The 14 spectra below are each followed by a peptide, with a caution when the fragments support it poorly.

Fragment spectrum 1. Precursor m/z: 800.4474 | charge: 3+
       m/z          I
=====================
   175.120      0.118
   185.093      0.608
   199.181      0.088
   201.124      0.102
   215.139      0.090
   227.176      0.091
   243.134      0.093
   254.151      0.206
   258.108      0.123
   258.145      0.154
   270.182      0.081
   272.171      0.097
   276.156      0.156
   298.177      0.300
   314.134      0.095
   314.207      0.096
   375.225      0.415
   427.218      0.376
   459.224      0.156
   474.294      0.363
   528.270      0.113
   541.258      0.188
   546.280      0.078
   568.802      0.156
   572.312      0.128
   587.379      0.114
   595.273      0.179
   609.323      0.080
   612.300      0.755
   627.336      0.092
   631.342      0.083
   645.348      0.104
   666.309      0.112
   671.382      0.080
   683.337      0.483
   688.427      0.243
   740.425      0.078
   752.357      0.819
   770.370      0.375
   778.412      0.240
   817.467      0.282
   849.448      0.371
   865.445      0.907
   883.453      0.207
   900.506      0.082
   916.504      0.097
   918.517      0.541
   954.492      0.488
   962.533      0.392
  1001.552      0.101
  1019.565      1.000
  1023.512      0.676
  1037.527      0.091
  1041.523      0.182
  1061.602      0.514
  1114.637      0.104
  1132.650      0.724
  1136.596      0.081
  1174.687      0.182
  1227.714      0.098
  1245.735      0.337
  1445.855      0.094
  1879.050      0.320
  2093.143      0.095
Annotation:
m/z 1019.57: y9
m/z 865.45: b9-18
m/z 752.36: b8-18
m/z 612.30: b6
m/z 1132.65: y10
m/z 1023.51: b11-18
m/z 185.09: b2
m/z 918.52: y8
m/z 954.49: b10
m/z 683.34: b7
m/z 375.23: y3
m/z 427.22: b4
m/z 770.37: b8
m/z 474.29: y4
m/z 1245.74: y11
m/z 298.18: b3
m/z 817.47: y7
m/z 688.43: y6
m/z 883.45: b9
m/z 541.26: b5
m/z 1041.52: b11
m/z 595.27: b6-17
m/z 276.16: y2
m/z 258.15: y2-18
m/z 587.38: y5
m/z 666.31: b7-17
m/z 1114.64: y10-18
m/z 201.12: SI internal
m/z 1001.55: y9-18
m/z 1227.71: y11-18
m/z 314.21: SLL internal
m/z 1445.86: y13
m/z 243.13: LE internal
m/z 227.18: LL internal
m/z 215.14: LT internal
m/z 199.18: LL-28 internal
m/z 900.51: y8-18
m/z 270.18: a3
m/z 1136.60: b12-18
Plausible peptides:
  (+26.02)-SALENAASIASLLLTTETLVVEK [likely]

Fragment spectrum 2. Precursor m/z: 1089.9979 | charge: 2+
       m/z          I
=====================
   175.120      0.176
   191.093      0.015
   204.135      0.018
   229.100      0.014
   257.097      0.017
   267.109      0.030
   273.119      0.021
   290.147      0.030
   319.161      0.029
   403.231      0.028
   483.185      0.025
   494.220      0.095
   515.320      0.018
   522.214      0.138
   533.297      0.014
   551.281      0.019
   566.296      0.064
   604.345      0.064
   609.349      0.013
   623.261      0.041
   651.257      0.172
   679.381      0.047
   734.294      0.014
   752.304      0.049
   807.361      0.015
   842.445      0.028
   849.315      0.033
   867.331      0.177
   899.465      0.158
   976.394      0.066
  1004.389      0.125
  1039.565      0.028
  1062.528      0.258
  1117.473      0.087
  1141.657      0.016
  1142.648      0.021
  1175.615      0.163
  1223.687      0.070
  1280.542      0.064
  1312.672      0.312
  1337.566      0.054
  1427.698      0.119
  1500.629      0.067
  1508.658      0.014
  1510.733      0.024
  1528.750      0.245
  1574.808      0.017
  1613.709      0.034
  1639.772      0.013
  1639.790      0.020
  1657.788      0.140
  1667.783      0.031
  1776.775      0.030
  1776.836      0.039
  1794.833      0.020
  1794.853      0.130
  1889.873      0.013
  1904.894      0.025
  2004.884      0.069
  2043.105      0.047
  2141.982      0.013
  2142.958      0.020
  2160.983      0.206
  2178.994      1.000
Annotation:
m/z 2178.99: prec
m/z 1312.67: y10
m/z 1062.53: y8
m/z 1528.75: y12
m/z 867.33: b7
m/z 175.12: y1
m/z 651.26: b5
m/z 1175.62: y9
m/z 899.47: y7
m/z 1657.79: y13
m/z 522.21: b4
m/z 1794.85: y14
m/z 1004.39: b8
m/z 1427.70: y11
m/z 494.22: a4
m/z 1117.47: b9
m/z 2004.88: b16
m/z 1500.63: b12
m/z 976.39: a8
m/z 566.30: y4
m/z 1280.54: b10
m/z 1337.57: b11
m/z 752.30: b6
m/z 679.38: y5
m/z 623.26: a5
m/z 1776.84: y14-18
m/z 1613.71: b13
m/z 849.32: b7-18
m/z 267.11: HE internal
m/z 1776.78: b14
m/z 290.15: y2
m/z 403.23: y3
m/z 842.45: y6
m/z 1904.89: y15-18
m/z 483.19: HETD internal
m/z 1510.73: y12-18
m/z 273.12: y2-17
m/z 257.10: b2
m/z 807.36: b13^2
m/z 734.29: b6-18
m/z 229.10: a2
m/z 1889.87: b15
m/z 1639.77: y13-18
Plausible peptides:
  C(+39.99)LQHETDHLYGYLYIDR [likely]

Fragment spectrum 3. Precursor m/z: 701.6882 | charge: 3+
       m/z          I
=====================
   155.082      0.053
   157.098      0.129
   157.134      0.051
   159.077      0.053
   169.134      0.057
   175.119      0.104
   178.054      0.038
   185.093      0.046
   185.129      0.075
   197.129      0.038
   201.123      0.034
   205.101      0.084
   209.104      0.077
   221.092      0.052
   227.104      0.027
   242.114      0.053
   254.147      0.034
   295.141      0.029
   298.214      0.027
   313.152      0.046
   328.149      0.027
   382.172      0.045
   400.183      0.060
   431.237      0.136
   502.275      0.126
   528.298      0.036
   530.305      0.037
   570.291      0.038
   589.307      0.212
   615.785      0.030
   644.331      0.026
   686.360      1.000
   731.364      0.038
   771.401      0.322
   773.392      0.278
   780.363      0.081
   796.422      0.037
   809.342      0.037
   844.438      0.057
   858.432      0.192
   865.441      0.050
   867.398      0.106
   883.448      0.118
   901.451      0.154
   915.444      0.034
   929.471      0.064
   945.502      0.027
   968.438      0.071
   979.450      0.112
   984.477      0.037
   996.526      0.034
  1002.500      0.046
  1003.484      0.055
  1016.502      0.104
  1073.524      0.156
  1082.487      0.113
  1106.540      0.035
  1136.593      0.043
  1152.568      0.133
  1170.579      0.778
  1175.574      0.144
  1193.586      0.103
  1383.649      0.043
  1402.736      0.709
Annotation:
m/z 686.36: y8
m/z 773.39: y9
m/z 589.31: y7
m/z 901.45: b8
m/z 431.24: y5
m/z 502.28: y6
m/z 175.12: y1
m/z 185.13: b2
m/z 157.13: a2
m/z 313.15: GASP internal
m/z 1002.50: y12
m/z 298.21: b3
Plausible peptides:
  ALIEM(+57.02)TNASLTGASPSAGGAAR [likely]
  ALIE(+57.02)MTNASLTGASPSAGGAAR [unlikely]
The doubt is over which residue is modified.

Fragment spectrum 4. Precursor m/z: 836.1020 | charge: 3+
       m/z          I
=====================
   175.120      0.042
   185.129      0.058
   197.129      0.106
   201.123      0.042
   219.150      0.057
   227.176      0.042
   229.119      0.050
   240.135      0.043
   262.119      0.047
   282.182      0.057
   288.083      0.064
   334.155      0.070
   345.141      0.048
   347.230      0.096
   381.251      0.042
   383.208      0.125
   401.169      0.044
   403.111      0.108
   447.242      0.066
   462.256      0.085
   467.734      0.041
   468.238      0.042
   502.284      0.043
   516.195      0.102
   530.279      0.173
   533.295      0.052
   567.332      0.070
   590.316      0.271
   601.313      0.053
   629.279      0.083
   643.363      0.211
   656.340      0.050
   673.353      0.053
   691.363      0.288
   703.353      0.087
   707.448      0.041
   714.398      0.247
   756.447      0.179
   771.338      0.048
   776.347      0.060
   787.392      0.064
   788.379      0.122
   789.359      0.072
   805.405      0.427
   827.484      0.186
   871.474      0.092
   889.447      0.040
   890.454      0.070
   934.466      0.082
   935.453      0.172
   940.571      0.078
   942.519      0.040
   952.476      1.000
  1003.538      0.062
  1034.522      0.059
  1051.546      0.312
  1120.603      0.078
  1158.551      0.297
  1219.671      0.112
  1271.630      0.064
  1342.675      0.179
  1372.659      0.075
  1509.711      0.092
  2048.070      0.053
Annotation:
m/z 952.48: y9
m/z 805.41: y8
m/z 1051.55: y10
m/z 691.36: y7
m/z 590.32: y6
m/z 714.40: b6
m/z 643.36: PVWFL internal
m/z 827.48: b7
m/z 1342.68: b12
m/z 756.45: PVWFLL internal
m/z 530.28: PVWF internal
m/z 935.45: y9-17
m/z 383.21: PVW internal
m/z 788.38: y8-17
m/z 403.11: DGDD internal
m/z 197.13: PV internal
m/z 347.23: y3
m/z 462.26: y4
m/z 934.47: y9-18
m/z 940.57: b8
m/z 334.16: WF internal
m/z 567.33: b5
m/z 447.24: WFL internal
m/z 288.08: DGD internal
m/z 787.39: y8-18
m/z 1034.52: y10-17
m/z 185.13: b2
m/z 282.18: b3
m/z 673.35: y7-18
m/z 533.30: y5
m/z 229.12: LD internal
m/z 345.14: TGAD internal
m/z 262.12: FN internal
m/z 401.17: LDGD internal
m/z 468.24: y9-18^2+i
m/z 381.25: b4
m/z 201.12: TV internal
m/z 227.18: LL internal
m/z 467.73: y9-18^2
Plausible peptides:
  IAPVWFLLDGDDLVFNTGADTVK [confident]
PTMs: none
Calculated monoisotopic mass: 2505.2791 Da
Bond coverage: 16 of 22
Source protein: Pyridoxamine 5'-phosphate oxidase (SRIMR7_04635, A0ABY3YYT2)
Cleavage: one end was not made by the enzyme

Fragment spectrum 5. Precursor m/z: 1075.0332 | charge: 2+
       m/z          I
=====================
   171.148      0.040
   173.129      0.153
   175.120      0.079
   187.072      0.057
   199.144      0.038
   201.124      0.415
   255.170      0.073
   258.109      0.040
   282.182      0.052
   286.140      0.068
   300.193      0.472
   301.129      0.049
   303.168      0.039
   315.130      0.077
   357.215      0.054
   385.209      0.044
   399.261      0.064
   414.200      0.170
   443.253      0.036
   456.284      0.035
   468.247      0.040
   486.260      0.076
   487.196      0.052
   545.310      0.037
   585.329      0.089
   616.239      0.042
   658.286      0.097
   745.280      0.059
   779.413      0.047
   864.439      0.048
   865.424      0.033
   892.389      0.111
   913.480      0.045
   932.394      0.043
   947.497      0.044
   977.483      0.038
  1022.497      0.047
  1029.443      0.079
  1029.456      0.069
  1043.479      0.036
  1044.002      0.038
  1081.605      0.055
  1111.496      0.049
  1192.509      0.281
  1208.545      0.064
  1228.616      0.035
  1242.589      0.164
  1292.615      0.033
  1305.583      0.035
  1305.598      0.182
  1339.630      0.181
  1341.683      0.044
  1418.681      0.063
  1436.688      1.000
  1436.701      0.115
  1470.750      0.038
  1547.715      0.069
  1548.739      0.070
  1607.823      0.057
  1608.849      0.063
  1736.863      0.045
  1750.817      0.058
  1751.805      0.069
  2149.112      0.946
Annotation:
m/z 1436.69: y13
m/z 300.19: b3
m/z 201.12: b2
m/z 1339.63: y12
m/z 414.20: VGEQ internal
m/z 1242.59: y11
m/z 173.13: a2
m/z 585.33: b6
m/z 315.13: GEQ internal
m/z 1547.72: y14-17
m/z 286.14: VGE internal
m/z 399.26: b4
m/z 1418.68: y13-18
m/z 1750.82: y16
m/z 187.07: GE internal
m/z 487.20: DAYH internal
m/z 282.18: b3-18
m/z 301.13: YH internal
m/z 1022.50: y9
m/z 779.41: y6
m/z 385.21: VVGE internal
m/z 258.11: EQ internal
m/z 171.15: VV-28 internal
m/z 199.14: VV internal
m/z 545.31: y4
m/z 456.28: b5
Plausible peptides:
  SLVVGEQPPGYGADAYHYIL [confident]
PTMs: none
Calculated monoisotopic mass: 2148.0528 Da
Bond coverage: 11 of 19
Source protein: Malyl-CoA lyase (mcl1, A0ABY3Z085)
Cleavage: one end was not made by the enzyme

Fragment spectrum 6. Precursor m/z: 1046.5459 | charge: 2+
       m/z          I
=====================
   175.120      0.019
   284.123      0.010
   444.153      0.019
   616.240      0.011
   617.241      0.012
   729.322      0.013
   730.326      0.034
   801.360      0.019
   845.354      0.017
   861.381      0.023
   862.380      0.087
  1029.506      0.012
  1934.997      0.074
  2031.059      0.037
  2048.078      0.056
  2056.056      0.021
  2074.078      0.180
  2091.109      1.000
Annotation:
m/z 1935.00: y18
m/z 175.12: y1
Plausible peptides:
  RRGEPEEVTPQALEAGPVR via the M+1 peak [possible]
  RRGEPEEVTPQ(+0.98)ALEAGPVR [unlikely]
The 1 Da shift has two readings: isotope or deamidation.

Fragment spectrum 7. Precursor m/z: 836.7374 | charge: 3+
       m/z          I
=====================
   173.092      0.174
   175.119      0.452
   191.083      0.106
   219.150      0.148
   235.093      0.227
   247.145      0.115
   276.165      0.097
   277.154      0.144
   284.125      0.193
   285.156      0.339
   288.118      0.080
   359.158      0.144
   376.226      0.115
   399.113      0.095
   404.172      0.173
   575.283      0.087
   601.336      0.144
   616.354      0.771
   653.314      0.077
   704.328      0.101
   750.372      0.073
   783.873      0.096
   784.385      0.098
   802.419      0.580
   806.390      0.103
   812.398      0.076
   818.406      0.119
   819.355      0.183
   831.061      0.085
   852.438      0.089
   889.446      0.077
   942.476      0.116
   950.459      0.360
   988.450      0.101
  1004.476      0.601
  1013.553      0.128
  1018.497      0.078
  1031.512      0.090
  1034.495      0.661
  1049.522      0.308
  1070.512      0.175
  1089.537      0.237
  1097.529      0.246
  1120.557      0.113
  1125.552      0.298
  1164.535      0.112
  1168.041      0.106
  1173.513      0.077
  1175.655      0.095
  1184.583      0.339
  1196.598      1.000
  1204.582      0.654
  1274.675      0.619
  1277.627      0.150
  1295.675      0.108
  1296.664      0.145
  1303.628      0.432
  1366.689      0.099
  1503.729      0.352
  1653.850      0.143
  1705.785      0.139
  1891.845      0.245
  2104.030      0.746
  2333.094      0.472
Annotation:
m/z 616.35: y5
m/z 2104.03: y20
m/z 1204.58: b11
m/z 1004.48: y9
m/z 802.42: y7
m/z 2333.09: b22
m/z 175.12: y1
m/z 1303.63: y12
m/z 1503.73: b14
m/z 1891.85: b18
m/z 404.17: b3
m/z 1705.79: b16
m/z 942.48: b9
m/z 1173.51: y11-17
Plausible peptides:
  SC(+57.02)RPALGSLFDIADSDADGRLDR via the M+1 peak [probable]
PTMs: carbamidomethylation on C2
Calculated monoisotopic mass: 2506.1870 Da
Bond coverage: 7 of 22
Source protein: Calerythrin (SRIMR7_39055, A0ABY3ZEB1)

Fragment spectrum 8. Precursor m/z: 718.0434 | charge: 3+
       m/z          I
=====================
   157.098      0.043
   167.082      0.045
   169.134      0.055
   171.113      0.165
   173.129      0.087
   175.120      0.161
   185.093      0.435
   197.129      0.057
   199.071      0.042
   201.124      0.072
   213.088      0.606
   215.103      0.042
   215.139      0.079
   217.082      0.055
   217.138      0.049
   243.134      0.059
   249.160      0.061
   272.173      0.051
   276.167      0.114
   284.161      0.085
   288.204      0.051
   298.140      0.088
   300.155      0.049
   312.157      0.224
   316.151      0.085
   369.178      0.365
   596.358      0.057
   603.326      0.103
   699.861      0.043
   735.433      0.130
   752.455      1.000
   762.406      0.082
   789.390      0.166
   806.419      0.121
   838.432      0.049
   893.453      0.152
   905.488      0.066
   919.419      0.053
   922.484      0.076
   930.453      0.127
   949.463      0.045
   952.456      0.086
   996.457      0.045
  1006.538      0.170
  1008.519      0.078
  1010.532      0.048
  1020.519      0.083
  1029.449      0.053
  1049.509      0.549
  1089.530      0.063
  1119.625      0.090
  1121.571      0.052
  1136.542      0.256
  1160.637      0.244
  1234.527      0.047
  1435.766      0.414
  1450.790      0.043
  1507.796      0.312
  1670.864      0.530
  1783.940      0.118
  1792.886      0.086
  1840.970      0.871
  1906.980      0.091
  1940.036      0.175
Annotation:
m/z 752.46: y6
m/z 1840.97: y18
m/z 213.09: b2
m/z 1670.86: y16
m/z 185.09: a2
m/z 369.18: b4
m/z 1507.80: y15
m/z 312.16: b3
m/z 1940.04: y19
m/z 171.11: AV internal
m/z 175.12: y1
m/z 735.43: y6-17
m/z 1783.94: y17
m/z 284.16: a3
m/z 215.14: IE-28 internal
m/z 243.13: IE internal
m/z 272.17: y2
m/z 157.10: VG internal
m/z 1450.79: y14
Plausible peptides:
  (+26.02)-DAVGLYGGAIEAAADPQVRPR [possible]

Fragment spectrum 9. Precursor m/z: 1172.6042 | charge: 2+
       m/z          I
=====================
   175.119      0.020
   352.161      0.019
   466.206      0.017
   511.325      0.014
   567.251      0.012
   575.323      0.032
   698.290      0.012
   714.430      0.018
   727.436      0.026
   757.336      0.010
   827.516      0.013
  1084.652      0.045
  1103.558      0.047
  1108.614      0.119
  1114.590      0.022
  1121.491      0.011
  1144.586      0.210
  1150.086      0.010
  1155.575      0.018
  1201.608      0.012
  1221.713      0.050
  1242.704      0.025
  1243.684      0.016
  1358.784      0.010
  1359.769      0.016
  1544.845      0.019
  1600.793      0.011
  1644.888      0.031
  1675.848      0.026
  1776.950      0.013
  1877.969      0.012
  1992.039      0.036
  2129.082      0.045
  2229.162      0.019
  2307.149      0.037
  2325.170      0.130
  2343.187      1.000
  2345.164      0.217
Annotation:
m/z 1221.71: y12
m/z 1084.65: y11
m/z 1644.89: y17
m/z 175.12: y1
m/z 352.16: b3
m/z 714.43: y7
m/z 466.21: b4
m/z 827.52: y8
m/z 698.29: b6
m/z 567.25: b5
m/z 1121.49: b11
m/z 1358.78: y13
Plausible peptides:
  DVHNTMTGGAHHGTVIQAGVIAR via the M+2 peak [probable]
PTMs: none
Calculated monoisotopic mass: 2341.1709 Da
Bond coverage: 10 of 22
Source protein: Uncharacterized protein (SRIMR7_31250, A0ABY3ZDW8)

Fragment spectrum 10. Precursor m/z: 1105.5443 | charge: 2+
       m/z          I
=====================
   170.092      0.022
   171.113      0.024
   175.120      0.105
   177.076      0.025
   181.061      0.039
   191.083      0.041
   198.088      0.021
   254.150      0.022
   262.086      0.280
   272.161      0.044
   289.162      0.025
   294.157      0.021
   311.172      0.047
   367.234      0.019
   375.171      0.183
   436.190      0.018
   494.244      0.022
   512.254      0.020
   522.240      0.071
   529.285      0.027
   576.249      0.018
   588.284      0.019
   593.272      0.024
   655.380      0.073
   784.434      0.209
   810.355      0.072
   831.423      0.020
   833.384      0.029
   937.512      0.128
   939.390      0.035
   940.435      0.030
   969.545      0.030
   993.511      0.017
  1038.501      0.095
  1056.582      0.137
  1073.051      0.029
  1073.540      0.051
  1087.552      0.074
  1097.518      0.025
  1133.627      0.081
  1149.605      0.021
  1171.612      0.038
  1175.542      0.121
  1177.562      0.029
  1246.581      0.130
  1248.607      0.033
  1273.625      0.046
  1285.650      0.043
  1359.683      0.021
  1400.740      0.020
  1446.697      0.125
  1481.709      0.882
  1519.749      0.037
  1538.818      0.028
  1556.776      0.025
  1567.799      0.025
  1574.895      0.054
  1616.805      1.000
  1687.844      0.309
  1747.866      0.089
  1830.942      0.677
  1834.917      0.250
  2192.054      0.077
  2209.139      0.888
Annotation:
m/z 1616.81: y15
m/z 1687.84: y16
m/z 262.09: b2
m/z 1834.92: y17
m/z 784.43: y7
m/z 375.17: b3
m/z 1056.58: y10
m/z 175.12: y1
m/z 522.24: b4
m/z 311.17: b3-64
m/z 1285.65: y12
m/z 1171.61: y11
m/z 1519.75: y14
m/z 969.55: y9
m/z 593.27: b5
m/z 494.24: a4
m/z 198.09: b2-64
m/z 576.25: b5-17
Plausible peptides:
  NM(+15.99)IFAPSFNDSGKPAAQLER via the M+1 peak [confident]
PTMs: oxidation on M2
Calculated monoisotopic mass: 2208.0634 Da
Bond coverage: 11 of 19
Source protein: V8-like Glu-specific endopeptidase (SRIMR7_10225, A0ABY3YWU0)

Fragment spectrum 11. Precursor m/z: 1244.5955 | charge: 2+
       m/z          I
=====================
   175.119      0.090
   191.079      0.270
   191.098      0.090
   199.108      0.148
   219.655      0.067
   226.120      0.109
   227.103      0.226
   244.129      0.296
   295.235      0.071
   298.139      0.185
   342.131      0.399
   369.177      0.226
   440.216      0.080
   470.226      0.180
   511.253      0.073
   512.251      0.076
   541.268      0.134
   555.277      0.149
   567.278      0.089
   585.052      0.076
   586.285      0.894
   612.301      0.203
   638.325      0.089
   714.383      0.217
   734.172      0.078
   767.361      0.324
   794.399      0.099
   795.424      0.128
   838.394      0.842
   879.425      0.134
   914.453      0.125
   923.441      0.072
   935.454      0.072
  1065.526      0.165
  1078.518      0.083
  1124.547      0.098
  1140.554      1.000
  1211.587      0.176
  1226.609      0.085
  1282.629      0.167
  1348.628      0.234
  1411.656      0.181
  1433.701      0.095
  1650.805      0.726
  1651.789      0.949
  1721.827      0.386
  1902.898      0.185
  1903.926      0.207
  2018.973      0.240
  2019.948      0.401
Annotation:
m/z 1140.55: y11
m/z 586.29: y6
m/z 838.39: b8
m/z 1650.81: y17
m/z 342.13: b3
m/z 1721.83: y18
m/z 767.36: b7
m/z 244.13: DK internal
m/z 2018.97: y21
m/z 1348.63: b14
m/z 369.18: PAEA internal
m/z 227.10: b2
m/z 714.38: y7
m/z 1903.93: y20-18
m/z 1902.90: b19
m/z 298.14: PAE internal
m/z 1411.66: y14
m/z 470.23: b4
m/z 1211.59: y12
m/z 1282.63: y13
m/z 1065.53: y22-17^2
m/z 555.28: PEAEK internal
m/z 199.11: a2
m/z 914.45: y9
m/z 638.33: b6
m/z 567.28: b5
m/z 440.22: PAAEA internal
m/z 511.25: PAAEAA internal
m/z 935.45: b9
Plausible peptides:
  (+26.02)-AEDKPAEAPAAEAAPEAEKPAAEQA [probable]
PTMs: an acetaldehyde adduct on the N-terminus
Calculated monoisotopic mass: 2487.1765 Da
Bond coverage: 15 of 24
Source protein: Small ribosomal subunit protein uS2 (rpsB, A0ABY3Z2H7)

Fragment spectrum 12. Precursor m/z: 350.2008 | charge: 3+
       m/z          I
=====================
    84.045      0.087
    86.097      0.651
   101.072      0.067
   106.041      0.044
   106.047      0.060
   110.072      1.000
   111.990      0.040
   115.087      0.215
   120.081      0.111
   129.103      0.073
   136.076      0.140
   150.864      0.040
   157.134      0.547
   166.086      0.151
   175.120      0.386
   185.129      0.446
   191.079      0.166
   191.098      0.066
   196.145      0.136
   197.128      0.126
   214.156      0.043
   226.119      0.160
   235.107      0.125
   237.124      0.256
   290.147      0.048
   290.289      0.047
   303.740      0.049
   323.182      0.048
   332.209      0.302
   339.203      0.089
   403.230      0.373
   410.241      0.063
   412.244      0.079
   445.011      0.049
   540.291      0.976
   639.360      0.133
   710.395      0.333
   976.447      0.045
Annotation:
m/z 110.07: H immonium
m/z 540.29: y4
m/z 86.10: L/I immonium
m/z 157.13: LA-28 internal
m/z 185.13: LA internal
m/z 175.12: y1
m/z 403.23: y3
m/z 710.40: y6
m/z 226.12: b2
m/z 639.36: y5
m/z 339.20: b3
m/z 84.05: Q-17 immonium
m/z 412.24: y7^2
m/z 101.07: Q immonium
m/z 410.24: b4
m/z 290.15: y2
Plausible peptides:
  PQLAVHLDR [confident]
PTMs: none
Calculated monoisotopic mass: 1047.5825 Da
Bond coverage: 7 of 8
Source protein: Probable M18 family aminopeptidase 2 (apeB, A0ABY3Z2E8)
Cleavage: one end was not made by the enzyme

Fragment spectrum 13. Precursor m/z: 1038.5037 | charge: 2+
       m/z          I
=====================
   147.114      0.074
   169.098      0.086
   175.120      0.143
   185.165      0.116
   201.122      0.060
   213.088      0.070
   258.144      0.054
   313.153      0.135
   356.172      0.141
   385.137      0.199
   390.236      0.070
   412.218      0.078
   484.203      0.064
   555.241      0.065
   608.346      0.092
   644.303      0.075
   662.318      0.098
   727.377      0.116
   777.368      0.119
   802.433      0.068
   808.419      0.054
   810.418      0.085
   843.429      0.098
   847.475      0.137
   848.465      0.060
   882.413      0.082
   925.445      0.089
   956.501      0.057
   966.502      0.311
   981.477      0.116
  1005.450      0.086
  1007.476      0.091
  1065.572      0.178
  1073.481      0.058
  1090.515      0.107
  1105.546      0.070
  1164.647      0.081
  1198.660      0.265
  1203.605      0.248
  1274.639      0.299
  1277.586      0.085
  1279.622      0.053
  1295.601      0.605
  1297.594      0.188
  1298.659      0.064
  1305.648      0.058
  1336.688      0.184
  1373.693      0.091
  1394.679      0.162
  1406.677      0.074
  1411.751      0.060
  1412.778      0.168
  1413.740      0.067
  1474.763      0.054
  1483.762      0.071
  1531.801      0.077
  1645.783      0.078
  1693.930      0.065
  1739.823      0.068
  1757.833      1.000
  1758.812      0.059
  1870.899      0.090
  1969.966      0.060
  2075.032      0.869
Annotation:
m/z 1295.60: y13
m/z 1394.68: y14
m/z 313.15: b4-18
m/z 662.32: b7-18
m/z 608.35: y6
m/z 925.45: y9
m/z 810.42: y8
m/z 1277.59: y13-18
m/z 412.22: b5-18
m/z 147.11: y1
Plausible peptides:
  TGATVSYVPTGDDMAGFIGSK via the M+2 peak [probable]
PTMs: none
Calculated monoisotopic mass: 2072.9725 Da
Bond coverage: 6 of 20
Source protein: Multiple sugar-binding protein (msmE2, A0ABY3Z583)

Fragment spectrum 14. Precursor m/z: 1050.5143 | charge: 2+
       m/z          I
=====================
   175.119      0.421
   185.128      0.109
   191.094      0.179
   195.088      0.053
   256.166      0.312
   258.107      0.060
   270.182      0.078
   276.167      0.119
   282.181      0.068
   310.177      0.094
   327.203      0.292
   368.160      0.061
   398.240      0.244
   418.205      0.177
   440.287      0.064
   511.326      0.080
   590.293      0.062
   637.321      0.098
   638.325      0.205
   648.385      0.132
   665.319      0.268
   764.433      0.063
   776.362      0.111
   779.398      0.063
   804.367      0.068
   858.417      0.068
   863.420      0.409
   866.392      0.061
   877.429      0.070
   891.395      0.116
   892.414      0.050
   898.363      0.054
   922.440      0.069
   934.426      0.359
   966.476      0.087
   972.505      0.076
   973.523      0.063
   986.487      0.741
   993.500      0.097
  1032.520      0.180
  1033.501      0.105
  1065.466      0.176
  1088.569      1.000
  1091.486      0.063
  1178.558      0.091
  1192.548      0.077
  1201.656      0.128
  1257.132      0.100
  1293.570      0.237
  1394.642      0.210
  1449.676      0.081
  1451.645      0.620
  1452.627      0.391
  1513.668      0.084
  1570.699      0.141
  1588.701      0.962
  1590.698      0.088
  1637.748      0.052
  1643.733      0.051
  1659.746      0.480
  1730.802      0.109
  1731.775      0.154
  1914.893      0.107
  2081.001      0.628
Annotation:
m/z 1588.70: y15
m/z 1451.65: y14
m/z 1659.75: y16
m/z 175.12: y1
m/z 256.17: b3
m/z 327.20: AALA internal
m/z 1293.57: y12
m/z 1394.64: y13
m/z 418.21: y4
m/z 1570.70: y15-18
m/z 648.39: b7
m/z 891.40: y8
m/z 185.13: b2
m/z 1730.80: y17
m/z 1914.89: y19
m/z 511.33: b6
m/z 922.44: y18^2
m/z 804.37: y7
m/z 440.29: b5
m/z 1091.49: y10
m/z 258.11: AEG internal
Plausible peptides:
  IAALAAHGTTTAESWAEGADR via the M+1 peak [confident]
PTMs: none
Calculated monoisotopic mass: 2098.0079 Da
Bond coverage: 13 of 20
Source protein: D-hydantoinase (SRIMR7_07385, A0ABY3Z0B3)

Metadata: The biological source of the sample is Streptomyces rimosus subsp. rimosus. The digesting enzyme was trypsin. Spectra from Q Exactive HF. Peaks come from MaxQuant's processed lists, in which most multiply charged fragments are given as 1+.